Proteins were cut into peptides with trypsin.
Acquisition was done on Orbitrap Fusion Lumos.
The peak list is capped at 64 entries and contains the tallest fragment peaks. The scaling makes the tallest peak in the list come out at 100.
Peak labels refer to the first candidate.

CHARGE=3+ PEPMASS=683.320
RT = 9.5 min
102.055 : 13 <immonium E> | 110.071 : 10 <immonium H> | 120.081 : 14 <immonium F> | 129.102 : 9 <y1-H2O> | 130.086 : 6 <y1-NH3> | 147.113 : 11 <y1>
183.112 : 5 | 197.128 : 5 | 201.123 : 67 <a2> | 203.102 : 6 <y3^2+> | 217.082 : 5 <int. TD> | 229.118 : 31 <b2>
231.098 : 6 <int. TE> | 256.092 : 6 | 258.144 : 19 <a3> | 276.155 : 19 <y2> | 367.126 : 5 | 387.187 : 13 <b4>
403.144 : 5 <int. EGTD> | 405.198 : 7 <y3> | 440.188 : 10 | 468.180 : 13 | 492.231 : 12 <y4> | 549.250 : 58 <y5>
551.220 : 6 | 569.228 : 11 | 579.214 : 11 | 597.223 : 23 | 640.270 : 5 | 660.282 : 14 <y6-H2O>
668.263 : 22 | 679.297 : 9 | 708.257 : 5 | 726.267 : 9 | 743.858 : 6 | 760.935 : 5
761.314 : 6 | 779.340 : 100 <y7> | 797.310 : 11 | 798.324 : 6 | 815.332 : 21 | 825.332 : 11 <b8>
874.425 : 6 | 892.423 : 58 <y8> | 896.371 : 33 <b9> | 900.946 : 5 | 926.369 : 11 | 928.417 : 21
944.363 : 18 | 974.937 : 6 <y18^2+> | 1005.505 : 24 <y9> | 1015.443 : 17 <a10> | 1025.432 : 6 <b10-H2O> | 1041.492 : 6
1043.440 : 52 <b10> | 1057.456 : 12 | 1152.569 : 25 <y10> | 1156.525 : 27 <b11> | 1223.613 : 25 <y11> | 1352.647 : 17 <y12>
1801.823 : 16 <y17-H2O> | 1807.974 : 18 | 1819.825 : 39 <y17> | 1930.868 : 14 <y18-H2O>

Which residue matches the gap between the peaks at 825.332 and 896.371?
The gap equals 71.039 and corresponds to alanine (A), which has a residue mass of 71.037.

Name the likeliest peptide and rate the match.
VEGTDGHEAFLLTEGSEEK
Assignment confidence: 0.99